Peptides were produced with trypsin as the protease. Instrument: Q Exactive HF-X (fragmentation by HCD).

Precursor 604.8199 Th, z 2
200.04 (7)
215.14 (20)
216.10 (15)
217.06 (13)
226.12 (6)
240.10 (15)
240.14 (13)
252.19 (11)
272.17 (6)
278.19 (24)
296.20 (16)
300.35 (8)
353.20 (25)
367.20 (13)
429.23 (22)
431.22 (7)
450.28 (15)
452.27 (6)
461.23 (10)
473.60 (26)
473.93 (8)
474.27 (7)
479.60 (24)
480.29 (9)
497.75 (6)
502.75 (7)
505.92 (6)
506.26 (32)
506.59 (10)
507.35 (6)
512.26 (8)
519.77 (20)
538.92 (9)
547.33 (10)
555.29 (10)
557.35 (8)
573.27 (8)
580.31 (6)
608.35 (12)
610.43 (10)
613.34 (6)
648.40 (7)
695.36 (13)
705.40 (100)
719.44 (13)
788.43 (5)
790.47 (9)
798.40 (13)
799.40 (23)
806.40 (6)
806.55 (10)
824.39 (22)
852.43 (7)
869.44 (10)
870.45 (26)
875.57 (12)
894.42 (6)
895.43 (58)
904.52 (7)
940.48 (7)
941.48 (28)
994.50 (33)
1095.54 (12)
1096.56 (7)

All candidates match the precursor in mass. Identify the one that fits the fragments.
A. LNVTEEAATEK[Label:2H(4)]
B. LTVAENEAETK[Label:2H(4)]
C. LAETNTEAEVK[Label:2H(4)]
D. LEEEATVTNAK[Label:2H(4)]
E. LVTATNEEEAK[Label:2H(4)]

LTVAENEAETK[Label:2H(4)] (B). How many b and y ions match? 2 for A, 9 for B, 2 for C, 1 for D and 3 for E.

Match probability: 0.99
Fragment matches:
y2	252.19
y4	452.27
y6	695.36
y7	824.39
y8	895.43
y9	994.50
y9++	497.75
y10	1095.54
b2	215.14
b3-H2O	296.20